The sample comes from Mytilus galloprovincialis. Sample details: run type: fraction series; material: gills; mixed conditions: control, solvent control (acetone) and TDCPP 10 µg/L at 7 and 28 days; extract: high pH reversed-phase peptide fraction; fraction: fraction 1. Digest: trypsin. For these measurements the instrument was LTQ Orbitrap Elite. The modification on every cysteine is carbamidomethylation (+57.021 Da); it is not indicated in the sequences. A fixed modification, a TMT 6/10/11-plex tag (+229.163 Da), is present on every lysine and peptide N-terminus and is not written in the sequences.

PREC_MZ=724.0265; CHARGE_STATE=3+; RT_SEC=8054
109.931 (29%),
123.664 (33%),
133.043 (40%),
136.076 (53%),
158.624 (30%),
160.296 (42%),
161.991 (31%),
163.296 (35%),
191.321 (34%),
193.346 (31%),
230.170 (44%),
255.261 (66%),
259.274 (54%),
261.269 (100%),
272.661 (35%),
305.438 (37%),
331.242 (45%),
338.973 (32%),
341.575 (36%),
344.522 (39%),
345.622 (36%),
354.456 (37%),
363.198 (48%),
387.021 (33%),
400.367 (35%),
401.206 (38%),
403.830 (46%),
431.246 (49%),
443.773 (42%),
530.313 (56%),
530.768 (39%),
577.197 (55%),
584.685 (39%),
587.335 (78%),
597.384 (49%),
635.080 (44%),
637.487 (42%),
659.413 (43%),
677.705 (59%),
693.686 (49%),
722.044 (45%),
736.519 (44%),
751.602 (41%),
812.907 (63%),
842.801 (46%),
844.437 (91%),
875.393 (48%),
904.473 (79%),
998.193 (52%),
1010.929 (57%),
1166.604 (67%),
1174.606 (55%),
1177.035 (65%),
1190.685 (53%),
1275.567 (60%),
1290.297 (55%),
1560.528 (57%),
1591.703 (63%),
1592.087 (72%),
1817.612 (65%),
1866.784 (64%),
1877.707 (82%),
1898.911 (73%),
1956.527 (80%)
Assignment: NSVGQECYVADEIITSR (0.90)
Mods: only the fixed ones
Molecular formula: C88[13C]4H149N24[15N]O33S
Calculated mass: 2169.0575 Da
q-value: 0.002
Stretches of unproven order: N1-S2, Q5-E6, Y8-V9, A10-I14, T15-R17
Fragment matches: 844.44 = b6, 904.47 = y8, 587.34 = b4, 1166.60 = y10, 530.31 = b3, 136.08 = Y immonium, 431.25 = b2, 363.20 = y3, 230.17 = tag ion, 133.04 = C(cam) immonium